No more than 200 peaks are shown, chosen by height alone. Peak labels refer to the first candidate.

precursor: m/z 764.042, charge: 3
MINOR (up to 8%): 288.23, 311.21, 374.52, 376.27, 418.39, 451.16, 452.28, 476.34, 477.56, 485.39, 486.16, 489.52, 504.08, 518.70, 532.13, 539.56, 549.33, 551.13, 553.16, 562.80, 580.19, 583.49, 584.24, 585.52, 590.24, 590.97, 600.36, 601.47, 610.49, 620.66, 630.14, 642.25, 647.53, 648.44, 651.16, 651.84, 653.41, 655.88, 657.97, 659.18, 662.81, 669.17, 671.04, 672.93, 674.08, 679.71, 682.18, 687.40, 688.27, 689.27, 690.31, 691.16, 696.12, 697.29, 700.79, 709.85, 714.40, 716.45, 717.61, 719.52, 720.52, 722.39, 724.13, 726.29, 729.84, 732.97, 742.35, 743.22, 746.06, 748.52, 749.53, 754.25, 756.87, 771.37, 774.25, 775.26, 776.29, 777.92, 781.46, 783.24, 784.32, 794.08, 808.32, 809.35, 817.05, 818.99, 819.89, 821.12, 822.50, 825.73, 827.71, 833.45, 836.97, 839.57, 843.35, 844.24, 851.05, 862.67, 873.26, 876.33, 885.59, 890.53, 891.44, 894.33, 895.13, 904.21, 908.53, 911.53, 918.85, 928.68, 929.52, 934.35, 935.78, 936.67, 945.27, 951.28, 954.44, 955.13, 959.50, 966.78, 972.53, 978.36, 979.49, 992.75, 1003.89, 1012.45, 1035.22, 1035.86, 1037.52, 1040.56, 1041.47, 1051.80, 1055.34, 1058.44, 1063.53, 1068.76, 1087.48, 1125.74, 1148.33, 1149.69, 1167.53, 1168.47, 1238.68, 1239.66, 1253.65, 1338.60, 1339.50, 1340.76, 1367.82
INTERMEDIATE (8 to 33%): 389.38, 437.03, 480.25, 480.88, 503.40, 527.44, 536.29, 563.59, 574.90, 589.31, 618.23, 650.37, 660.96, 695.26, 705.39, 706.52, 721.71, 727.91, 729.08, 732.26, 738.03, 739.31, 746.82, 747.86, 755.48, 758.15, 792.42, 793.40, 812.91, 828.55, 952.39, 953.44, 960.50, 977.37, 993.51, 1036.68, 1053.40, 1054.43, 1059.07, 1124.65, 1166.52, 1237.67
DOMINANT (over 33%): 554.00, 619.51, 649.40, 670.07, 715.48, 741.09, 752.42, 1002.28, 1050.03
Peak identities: y2 +IR = 288.23; y3 +T = 389.38; y4 +N = 503.40; y5 +D = 618.23; y6 +S = 705.39; y7 +S = 792.42; y8 +C(cam) = 952.39; y9 +T = 1053.40; y9(2+) = 527.44; y10 +L = 1166.52; b1 +(tmtpro)-A = 376.27; b2 +C(cam) = 536.29; b3 +L = 649.40; b5 +PS = 833.45; b7 +GS = 977.37; b8 +F = 1124.65; b9 +L = 1237.67; b9(2+) = 619.51; b10 +T = 1338.60; b10(2+) = 670.07; b16(2+) = 1002.28; y10-H2O(2+) = 574.90; b10-H2O(2+) = 660.96; b11-H2O(2+) = 741.09; precursor-H2O(3+) = 758.15; b3 isotope = 650.37; y6 isotope = 706.52; y8 isotope = 953.44; b7 isotope = 978.36; y9 isotope = 1054.43; b8 isotope = 1125.74; y10 isotope = 1167.53; b9 isotope = 1238.68
Assignment: (tmtpro)-AC(cam)LPSGSFLTC(cam)SSDNTIR
P(correct): 0.99
Mods: a TMTpro tag on the N-terminus, carbamidomethylation on C2 and carbamidomethylation on C11; Elemental formula: C89[13C]7H157N25[15N]2O33S2; Calculated monoisotopic mass: 2289.1054 Da; Explained intensity: 40%; Bonds covered: 14 of 17; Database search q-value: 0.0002; From protein: WD repeat-containing protein 62 (WDR62, O43379); Location: 421-438; Organism: Homo sapiens; Residues the ladder does not order: P4-S5, G6-S7, I17-R18

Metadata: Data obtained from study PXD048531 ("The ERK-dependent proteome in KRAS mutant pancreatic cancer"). The sample was taken from Homo sapiens. Sample details: material: cultured cells; health: pancreatic ductal adenocarcinoma (KRAS mutant); extract: total peptides (global proteome); multiplexed conditions: SCH772984 1 uM vs vehicle (DMSO), 1 h and 24 h; fraction: 8. Proteolysis was carried out with trypsin. The spectra come from Orbitrap Fusion Lumos, and fragmentation was by CID. The fragment scans are low resolution (about ±0.5 m/z).